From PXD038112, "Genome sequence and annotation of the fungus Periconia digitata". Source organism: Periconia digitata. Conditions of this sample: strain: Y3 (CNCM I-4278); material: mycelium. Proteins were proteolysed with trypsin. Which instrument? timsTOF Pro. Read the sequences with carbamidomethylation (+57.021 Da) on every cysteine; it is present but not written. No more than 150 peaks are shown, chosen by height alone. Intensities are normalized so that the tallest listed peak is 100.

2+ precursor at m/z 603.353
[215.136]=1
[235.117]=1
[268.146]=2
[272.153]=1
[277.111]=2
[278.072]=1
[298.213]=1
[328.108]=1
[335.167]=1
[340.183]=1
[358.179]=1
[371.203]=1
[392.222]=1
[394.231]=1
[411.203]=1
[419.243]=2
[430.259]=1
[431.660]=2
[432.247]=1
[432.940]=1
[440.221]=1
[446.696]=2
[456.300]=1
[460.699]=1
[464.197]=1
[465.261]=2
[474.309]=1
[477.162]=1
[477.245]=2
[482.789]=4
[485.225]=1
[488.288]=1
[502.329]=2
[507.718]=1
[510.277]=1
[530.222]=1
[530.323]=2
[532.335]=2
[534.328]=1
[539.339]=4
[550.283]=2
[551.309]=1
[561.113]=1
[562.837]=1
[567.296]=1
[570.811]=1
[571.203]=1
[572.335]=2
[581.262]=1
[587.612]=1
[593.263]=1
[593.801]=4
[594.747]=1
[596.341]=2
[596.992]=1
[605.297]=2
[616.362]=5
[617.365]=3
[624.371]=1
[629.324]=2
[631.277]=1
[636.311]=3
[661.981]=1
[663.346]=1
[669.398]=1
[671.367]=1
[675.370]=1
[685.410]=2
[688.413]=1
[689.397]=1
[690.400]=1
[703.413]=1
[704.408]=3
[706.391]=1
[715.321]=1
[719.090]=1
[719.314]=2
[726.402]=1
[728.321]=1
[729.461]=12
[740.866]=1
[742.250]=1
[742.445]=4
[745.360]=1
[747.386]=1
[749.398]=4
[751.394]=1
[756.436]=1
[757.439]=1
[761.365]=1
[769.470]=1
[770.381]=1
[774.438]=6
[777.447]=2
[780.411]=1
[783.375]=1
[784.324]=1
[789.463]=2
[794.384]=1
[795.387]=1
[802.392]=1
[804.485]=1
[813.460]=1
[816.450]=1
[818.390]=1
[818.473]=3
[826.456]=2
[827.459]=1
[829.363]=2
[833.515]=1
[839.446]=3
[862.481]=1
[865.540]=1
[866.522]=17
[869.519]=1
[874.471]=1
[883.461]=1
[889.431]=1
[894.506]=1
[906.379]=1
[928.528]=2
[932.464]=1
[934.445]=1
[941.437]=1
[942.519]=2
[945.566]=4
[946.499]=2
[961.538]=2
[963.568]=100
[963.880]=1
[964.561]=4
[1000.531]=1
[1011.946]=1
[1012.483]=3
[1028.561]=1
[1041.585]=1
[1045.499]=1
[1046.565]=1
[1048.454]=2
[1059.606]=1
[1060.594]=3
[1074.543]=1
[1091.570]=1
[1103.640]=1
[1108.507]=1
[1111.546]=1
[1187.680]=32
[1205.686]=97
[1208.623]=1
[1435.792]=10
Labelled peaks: y6 729.461 | y7 866.522 | y8 963.568 | b3 340.183 | b4 477.245 | b6 703.413 | b7 774.438 | b9 1059.606 | y9-NH3++ 530.323 | b6-H2O 685.410 | b7-H2O 756.436 | b8-H2O 942.519 | b9-H2O 1041.585 | a2 215.136 | precursor 1205.686 | int. LAW 371.203 | b7-H2O isotope 757.439
Shortlist: {"ELPHLLAWVK": "90%"}
Molecular formula: C59H92N14O13
Calculated monoisotopic mass: 1204.6968 Da
Bonds covered: 6 of 9
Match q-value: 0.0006
Organism: Periconia digitata
Order not fixed by the main ion series: E1-L2, W8-V9